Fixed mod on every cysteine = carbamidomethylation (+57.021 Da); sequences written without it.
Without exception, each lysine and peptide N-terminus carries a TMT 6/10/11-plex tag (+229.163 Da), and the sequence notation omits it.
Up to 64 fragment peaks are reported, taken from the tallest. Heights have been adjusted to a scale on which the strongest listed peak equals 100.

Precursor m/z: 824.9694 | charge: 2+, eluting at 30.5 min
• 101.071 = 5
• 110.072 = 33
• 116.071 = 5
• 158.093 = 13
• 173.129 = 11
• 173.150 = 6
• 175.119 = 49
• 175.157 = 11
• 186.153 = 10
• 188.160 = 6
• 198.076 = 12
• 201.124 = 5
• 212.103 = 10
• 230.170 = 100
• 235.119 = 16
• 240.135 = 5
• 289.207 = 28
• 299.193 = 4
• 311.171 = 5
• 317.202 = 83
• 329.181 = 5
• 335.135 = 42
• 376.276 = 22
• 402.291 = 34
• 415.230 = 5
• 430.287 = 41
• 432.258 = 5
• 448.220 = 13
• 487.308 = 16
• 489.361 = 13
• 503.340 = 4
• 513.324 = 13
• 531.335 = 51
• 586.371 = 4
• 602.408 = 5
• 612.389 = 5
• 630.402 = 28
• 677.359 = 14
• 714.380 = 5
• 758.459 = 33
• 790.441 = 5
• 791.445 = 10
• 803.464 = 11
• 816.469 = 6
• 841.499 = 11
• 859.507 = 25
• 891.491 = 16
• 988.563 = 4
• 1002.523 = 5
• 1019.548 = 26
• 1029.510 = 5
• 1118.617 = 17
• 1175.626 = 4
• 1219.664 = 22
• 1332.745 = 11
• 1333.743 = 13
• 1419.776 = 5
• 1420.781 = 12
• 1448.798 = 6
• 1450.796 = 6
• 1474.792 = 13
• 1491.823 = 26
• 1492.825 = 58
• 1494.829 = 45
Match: SITVQTISGTGSLR
Est. probability: 99%
Modifications: only the fixed ones
Cleavages seen: 9 of 13
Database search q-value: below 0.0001
Neutral mass: 1647.924 Da
Ion assignments: y(1) +R = 175.119 | y(4) +GSL = 432.258 | y(7) +SGT = 677.359 | y(8) +I = 790.441 | y(9) +T = 891.491 | y(10) +Q = 1019.548 | y(11) +V = 1118.617 | y(12) +T = 1219.664 | y(13) +I = 1332.745 | b(1) +S = 317.202 | b(2) +I = 430.287 | b(3) +T = 531.335 | b(4) +V = 630.402 | b(5) +Q = 758.459 | b(6) +T = 859.507 | y(1)-NH3 = 158.093 | y(4)-NH3 = 415.230 | y(10)-NH3 = 1002.523 | b(3)-H2O = 513.324 | b(4)-H2O = 612.389 | b(6)-H2O = 841.499 | a(1) = 289.207 | a(2) = 402.291 | a(3) = 503.340 | a(4) = 602.408 | precursor-NH3++ = 816.469 | internal TV-CO = 173.129 | internal TV = 201.124 | internal TVQ-H2O = 311.171 | internal TVQ = 329.181 | imm. Q = 101.071 | intact tag = 230.170 | y(13) isotope = 1333.743

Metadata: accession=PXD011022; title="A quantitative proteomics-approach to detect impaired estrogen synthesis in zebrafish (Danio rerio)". The biological material was derived from Danio rerio. Zebrafish were exposed for 21 days to the aromatase inhibitor fadrozole at 0, 0.1, 1 and 10 µg/L in a fish short-term reproduction assay to link aromatase inhibition with reproductive effects. Liver and gonad proteomes of each sex were quantified by TMT-6plex, with the dose groups and replicates pooled into one multiplexed run per tissue. The sample: material: testis; time: 21 days exposure. The sample was digested using trypsin. Tandem mass spectra were obtained on Q Exactive.